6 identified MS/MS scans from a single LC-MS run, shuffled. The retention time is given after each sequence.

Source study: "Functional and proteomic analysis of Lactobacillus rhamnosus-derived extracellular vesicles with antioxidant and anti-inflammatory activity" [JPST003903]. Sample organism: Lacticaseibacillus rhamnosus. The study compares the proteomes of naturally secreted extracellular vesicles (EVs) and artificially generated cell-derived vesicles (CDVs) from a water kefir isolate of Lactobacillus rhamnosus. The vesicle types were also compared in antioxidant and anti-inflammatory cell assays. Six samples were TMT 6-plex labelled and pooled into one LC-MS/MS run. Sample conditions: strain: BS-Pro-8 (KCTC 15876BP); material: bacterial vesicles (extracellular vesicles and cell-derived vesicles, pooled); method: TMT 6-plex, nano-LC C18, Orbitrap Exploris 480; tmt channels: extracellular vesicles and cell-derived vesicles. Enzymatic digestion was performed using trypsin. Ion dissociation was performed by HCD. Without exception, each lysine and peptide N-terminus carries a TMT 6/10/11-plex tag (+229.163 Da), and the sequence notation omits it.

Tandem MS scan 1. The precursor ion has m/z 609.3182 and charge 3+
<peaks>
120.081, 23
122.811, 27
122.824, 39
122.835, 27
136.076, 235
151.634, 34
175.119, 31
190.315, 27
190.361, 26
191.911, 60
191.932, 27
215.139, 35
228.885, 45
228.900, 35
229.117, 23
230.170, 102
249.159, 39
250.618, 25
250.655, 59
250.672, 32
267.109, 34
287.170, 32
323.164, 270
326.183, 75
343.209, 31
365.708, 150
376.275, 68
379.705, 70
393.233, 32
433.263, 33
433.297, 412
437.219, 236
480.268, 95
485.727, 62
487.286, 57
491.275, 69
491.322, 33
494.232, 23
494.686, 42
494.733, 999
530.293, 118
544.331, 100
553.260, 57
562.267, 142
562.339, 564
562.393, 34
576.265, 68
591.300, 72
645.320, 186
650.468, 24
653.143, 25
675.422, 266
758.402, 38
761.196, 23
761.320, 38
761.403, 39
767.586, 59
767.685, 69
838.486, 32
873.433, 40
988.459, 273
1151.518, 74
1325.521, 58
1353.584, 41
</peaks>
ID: YHDIDDYLEGK (confident)
Labelled peaks: 376.275 y1, 433.297 y2, 562.339 y3, 675.422 y4, 838.486 y5, 393.233 b1, 530.293 b2, 645.320 b3, 323.164 b3^2+, 758.402 b4, 379.705 b4^2+, 873.433 b5, 437.219 b5^2+, 988.459 b6, 494.733 b6^2+, 1151.518 b7, 576.265 b7^2+, 544.331 y3-H2O, 485.727 b6-H2O^2+, 229.117 internal-DI, 136.076 imm(Y), 230.170 intact tag
Elution time: 100.1 minutes

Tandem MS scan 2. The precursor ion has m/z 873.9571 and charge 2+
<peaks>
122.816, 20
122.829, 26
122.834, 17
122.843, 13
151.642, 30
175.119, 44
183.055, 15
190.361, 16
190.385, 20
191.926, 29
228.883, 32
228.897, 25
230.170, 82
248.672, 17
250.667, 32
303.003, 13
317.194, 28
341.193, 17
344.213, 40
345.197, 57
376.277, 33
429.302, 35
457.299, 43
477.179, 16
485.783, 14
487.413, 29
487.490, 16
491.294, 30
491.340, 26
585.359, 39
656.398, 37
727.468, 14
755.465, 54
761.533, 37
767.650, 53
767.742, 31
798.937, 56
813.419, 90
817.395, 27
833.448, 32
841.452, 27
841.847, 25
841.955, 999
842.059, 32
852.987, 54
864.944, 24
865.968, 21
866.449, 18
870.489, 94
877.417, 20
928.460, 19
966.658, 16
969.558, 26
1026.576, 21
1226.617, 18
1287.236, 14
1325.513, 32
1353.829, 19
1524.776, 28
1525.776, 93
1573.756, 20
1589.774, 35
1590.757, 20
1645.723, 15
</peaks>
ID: GGIQAVDVGQM[+15.9949]EAAR (confident)
Labelled peaks: 175.119 y1, 317.194 y3, 877.417 y8, 344.213 b2, 457.299 b3, 585.359 b4, 656.398 b5, 755.465 b6, 870.489 b7, 969.558 b8, 1026.576 b9, 813.419 y8-CH4SO, 1226.617 y12-CH4SO, 429.302 a3, 727.468 a6, 841.955 precursor-CH4SO^2+, 864.944 precursor-H2O^2+, 230.170 intact tag
Elution time: 66.9 minutes

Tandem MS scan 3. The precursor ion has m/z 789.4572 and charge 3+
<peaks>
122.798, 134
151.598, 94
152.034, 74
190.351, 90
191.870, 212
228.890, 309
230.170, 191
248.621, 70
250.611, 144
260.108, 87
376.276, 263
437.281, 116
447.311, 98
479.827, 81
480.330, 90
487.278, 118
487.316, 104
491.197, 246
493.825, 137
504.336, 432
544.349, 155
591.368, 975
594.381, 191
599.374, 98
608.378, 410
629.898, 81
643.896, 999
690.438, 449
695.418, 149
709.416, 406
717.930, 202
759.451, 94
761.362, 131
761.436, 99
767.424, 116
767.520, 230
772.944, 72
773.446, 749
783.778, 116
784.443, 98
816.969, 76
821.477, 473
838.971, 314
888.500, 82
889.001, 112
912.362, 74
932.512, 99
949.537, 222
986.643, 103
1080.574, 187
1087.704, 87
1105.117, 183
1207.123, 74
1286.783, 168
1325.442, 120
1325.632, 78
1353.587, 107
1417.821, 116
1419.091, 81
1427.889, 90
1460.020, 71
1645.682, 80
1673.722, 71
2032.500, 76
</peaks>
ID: KTGQITQAMQMVSGAK (confident)
Labelled peaks: 376.276 y1, 447.311 y2, 504.336 y3, 591.368 y4, 690.438 y5, 821.477 y6, 949.537 y7, 1080.574 y8, 437.281 b4^2+, 986.643 b5, 493.825 b5^2+, 544.349 b6^2+, 608.378 b7^2+, 1286.783 b8, 643.896 b8^2+, 1417.821 b9, 709.416 b9^2+, 773.446 b10^2+, 838.971 b11^2+, 888.500 b12^2+, 932.512 y7-NH3, 599.374 b7-H2O^2+, 783.778 precursor-NH3^3+, 260.108 internal-MQ, 230.170 intact tag, 889.001 b12^2+ isotope
Elution time: 120.9 minutes

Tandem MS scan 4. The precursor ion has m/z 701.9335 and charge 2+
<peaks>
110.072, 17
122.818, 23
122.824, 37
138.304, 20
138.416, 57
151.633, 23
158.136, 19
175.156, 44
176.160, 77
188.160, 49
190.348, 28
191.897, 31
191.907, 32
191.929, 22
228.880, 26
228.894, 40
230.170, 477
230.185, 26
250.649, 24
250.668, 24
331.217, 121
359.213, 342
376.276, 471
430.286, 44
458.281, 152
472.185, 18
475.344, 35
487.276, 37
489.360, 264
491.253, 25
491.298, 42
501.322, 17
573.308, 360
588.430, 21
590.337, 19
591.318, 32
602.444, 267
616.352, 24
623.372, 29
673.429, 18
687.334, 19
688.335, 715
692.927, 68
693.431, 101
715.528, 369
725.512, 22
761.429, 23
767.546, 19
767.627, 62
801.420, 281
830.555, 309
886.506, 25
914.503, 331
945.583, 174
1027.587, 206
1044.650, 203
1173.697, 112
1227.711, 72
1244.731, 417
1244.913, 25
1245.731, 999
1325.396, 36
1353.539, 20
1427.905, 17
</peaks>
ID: EVDDILLK (confident)
Labelled peaks: 376.276 y1, 489.360 y2, 602.444 y3, 715.528 y4, 830.555 y5, 945.583 y6, 1044.650 y7, 359.213 b1, 458.281 b2, 573.308 b3, 688.335 b4, 801.420 b5, 914.503 b6, 1027.587 b7, 331.217 a1, 430.286 a2, 886.506 a6, 692.927 precursor-H2O^2+, 230.170 intact tag, 693.431 precursor-H2O^2+ isotope
Elution time: 117.8 minutes

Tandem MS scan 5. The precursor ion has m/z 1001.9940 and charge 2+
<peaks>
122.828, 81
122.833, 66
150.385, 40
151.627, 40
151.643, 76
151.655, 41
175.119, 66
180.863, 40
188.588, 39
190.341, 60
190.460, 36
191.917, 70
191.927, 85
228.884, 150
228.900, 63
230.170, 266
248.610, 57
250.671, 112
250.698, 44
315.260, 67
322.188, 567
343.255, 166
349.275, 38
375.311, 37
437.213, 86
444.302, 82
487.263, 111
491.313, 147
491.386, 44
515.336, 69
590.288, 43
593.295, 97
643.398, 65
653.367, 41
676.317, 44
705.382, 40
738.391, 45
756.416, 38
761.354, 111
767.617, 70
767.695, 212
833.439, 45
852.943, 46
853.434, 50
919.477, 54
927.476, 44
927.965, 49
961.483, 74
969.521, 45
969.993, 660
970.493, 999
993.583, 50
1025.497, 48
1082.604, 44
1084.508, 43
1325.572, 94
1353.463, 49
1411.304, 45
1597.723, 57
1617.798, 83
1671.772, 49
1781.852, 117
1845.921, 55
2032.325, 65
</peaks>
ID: LTAQM[+15.9949]ENLFGTDDFR (confident)
Labelled peaks: 175.119 y1, 322.188 y2, 437.213 y3, 1084.508 y9, 343.255 b1, 444.302 b2, 515.336 b3, 643.398 b4, 919.477 b6, 969.521 b7-CH4SO, 1082.604 b8-CH4SO, 1617.798 b13-CH4SO, 315.260 a1, 969.993 precursor-CH4SO^2+, 230.170 intact tag, 970.493 precursor-CH4SO^2+ isotope
Elution time: 123.2 minutes

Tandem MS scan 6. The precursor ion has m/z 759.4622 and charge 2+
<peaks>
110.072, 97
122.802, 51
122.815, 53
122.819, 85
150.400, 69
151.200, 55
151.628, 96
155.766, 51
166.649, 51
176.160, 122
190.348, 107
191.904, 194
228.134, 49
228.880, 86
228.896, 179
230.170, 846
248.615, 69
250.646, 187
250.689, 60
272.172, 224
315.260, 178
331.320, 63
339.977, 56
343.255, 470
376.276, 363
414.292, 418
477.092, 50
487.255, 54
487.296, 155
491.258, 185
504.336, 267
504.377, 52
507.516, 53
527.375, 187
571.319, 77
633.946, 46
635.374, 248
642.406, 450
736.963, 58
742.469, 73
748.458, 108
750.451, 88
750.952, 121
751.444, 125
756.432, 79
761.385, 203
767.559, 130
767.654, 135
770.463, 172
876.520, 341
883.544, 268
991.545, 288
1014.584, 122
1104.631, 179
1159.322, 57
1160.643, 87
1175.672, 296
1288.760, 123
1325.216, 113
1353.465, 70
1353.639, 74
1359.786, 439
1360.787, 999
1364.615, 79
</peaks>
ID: LAIDQLMQK (confident)
Labelled peaks: 376.276 y1, 504.336 y2, 635.374 y3, 748.458 y4, 876.520 y5, 991.545 y6, 1104.631 y7, 1175.672 y8, 343.255 b1, 414.292 b2, 527.375 b3, 642.406 b4, 770.463 b5, 883.544 b6, 1014.584 b7, 315.260 a1, 742.469 a5, 750.451 precursor-H2O^2+, 750.952 precursor-NH3^2+, 230.170 intact tag
Elution time: 128.7 minutes